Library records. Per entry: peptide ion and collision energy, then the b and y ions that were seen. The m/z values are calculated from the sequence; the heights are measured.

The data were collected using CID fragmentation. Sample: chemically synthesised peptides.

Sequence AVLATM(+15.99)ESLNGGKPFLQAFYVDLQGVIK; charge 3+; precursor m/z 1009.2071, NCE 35
355.234 <20> b4+, 359.265 <50> y3+, 416.287 <160> y4+, 456.282 <20> b5+,
544.345 <90> y5+, 591.332 <40> y10++, 603.317 <50> b6+, 644.832 <40> b13++,
657.429 <150> y6+, 690.880 <80> y12++, 732.360 <120> b7+, 766.893 <60> b15++,
772.456 <529> y7+, 819.392 <90> b8+, 820.956 <30> y14++, 823.435 <120> b16++,
869.482 <839> y15++, 871.525 <699> y8+, 887.464 <240> b17++, 922.982 <969> b18++,
932.476 <210> b9+, 933.530 <340> y16++, 962.041 <170> y17++, 990.551 <639> y18++,
996.517 <220> b19++, 1034.588 <999> y9+, 1046.519 <230> b10+, 1047.573 <400> y19++,
1078.048 <360> b20++, 1104.115 <210> y20++, 1127.583 <350> b21++, 1147.631 <200> y21++,
1160.562 <80> b12+, 1181.656 <619> y10+, 1185.096 <150> b22++, 1212.152 <150> y22++,
1241.638 <340> b23++, 1252.694 <430> y11+, 1285.670 <160> y23++, 1288.657 <589> b13+,
1305.667 <430> b24++, 1334.178 <340> b25++, 1336.194 <210> y24++, 1371.712 <140> y25++,
1380.752 <140> y12+, 1383.712 <450> b26++, 1385.709 <60> b14+, 1428.254 <50> y26++,
1440.254 <430> b27++, 1493.836 <30> y13+, 1532.778 <20> b15+, 1645.862 <90> b16+,
1737.957 <50> y15+, 1773.920 <20> b17+

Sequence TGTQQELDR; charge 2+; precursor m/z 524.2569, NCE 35
175.119 <67> y1+, 260.124 <33> b3+, 290.146 <83> y2+, 388.183 <33> b4+,
403.230 <100> y3+, 445.222 <183> y7++, 473.733 <33> y8++, 516.241 <999> b5+,
532.273 <133> y4+, 645.284 <33> b6+, 660.331 <216> y5+, 758.368 <33> b7+,
788.390 <83> y6+, 873.395 <50> b8+, 889.437 <17> y7+

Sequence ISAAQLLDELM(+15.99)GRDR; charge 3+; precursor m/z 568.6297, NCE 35
201.123 <40> b2+, 272.160 <10> b3+, 325.656 <10> y5++, 343.198 <20> b4+,
446.247 <40> y3+, 471.256 <30> b5+, 503.268 <20> y4+, 504.232 <60> y8++,
560.774 <60> y9++, 584.340 <10> b6+, 617.316 <150> y10++, 650.304 <10> y5+,
681.346 <190> y11++, 697.424 <10> b7+, 716.864 <240> y12++, 752.383 <999> y13++,
765.385 <20> b14++, 795.899 <699> y14++, 812.451 <30> b8+, 892.431 <10> y7+

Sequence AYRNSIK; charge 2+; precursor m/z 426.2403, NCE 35
147.113 <250> y1+, 235.108 <28> b2+, 260.197 <42> y2+, 296.646 <28> b5++,
347.229 <14> y3+, 391.209 <111> b3+, 461.272 <42> y4+, 505.252 <55> b4+,
592.284 <236> b5+, 617.373 <69> y5+, 705.368 <999> b6+

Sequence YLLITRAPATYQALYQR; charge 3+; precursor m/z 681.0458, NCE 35
277.155 <140> b2+, 303.178 <30> y2+, 380.739 <20> b6++, 390.239 <120> b3+,
466.241 <280> y3+, 471.246 <20> y7++, 500.303 <10> b9++, 503.323 <50> b4+,
521.769 <20> y8++, 550.827 <40> b10++, 579.325 <180> y4+, 604.370 <20> b5+,
605.814 <80> y10++, 632.358 <120> b11++, 641.333 <100> y11++, 650.362 <250> y5+,
696.388 <150> b12++, 719.383 <80> y12++, 731.906 <340> b13++, 760.472 <60> b6+,
769.907 <360> y13++, 778.421 <140> y6+, 788.448 <340> b14++, 826.449 <440> y14++,
831.509 <100> b7+, 869.980 <30> b15++, 882.991 <999> y15++, 934.009 <70> b16++,
939.533 <10> y16++, 941.484 <40> y7+, 999.599 <30> b9+, 1042.532 <20> y8+,
1100.646 <40> b10+, 1263.710 <20> b11+

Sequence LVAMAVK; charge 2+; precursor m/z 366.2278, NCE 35
213.160 <360> b2+, 284.197 <20> b3+, 317.218 <10> y3+, 448.259 <40> y4+,
519.296 <999> y5+, 585.343 <10> b6+, 618.364 <70> y6+